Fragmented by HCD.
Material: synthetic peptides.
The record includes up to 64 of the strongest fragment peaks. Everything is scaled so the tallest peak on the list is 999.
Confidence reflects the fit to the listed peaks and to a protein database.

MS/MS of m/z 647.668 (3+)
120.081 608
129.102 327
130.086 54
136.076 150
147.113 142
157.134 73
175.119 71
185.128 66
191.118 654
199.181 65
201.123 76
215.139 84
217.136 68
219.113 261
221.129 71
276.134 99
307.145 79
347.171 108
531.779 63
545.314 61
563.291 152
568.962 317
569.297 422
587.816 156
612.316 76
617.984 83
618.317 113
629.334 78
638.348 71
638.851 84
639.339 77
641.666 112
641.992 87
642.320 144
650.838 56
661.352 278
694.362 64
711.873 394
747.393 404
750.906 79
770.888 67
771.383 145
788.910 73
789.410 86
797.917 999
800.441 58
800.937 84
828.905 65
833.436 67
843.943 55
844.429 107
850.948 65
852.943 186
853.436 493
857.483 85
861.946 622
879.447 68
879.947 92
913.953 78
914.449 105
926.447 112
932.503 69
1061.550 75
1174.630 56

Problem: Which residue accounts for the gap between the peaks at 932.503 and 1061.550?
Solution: The difference is 129.047, which corresponds to glutamate (E), residue mass 129.043.

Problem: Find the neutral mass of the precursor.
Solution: The expression (m/z − 1.00728) × 3 evaluates to 1939.982 Da.

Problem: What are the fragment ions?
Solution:
y1	147.113
y2	307.145
y6	833.436
y7	932.503
y8	1061.550
y9	1174.630
y9(2+)	587.816
y10(2+)	661.352
y11(2+)	711.873
y12(2+)	747.393
y13(2+)	797.917
y14(2+)	861.946
b2	219.113
b3	347.171
y1-H2O	129.102
y1-NH3	130.086
y13-H2O(2+)	788.910
y13-NH3(2+)	789.410
y14-H2O(2+)	852.943
y14-NH3(2+)	853.436
a2	191.118
precursor-H2O(3+)	641.666
precursor-NH3(3+)	641.992
internal FQ	276.134
Imm-F	120.081

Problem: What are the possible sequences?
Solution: {"AFQTATFLEVERIQC[Carbamidomethyl]K": "near certain"}

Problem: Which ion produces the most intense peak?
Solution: m/z 797.917 represents y13(2+), namely the last 13 residues (TATFLEVERIQCK), charge 2+.

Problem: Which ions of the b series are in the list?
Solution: b2 and b3.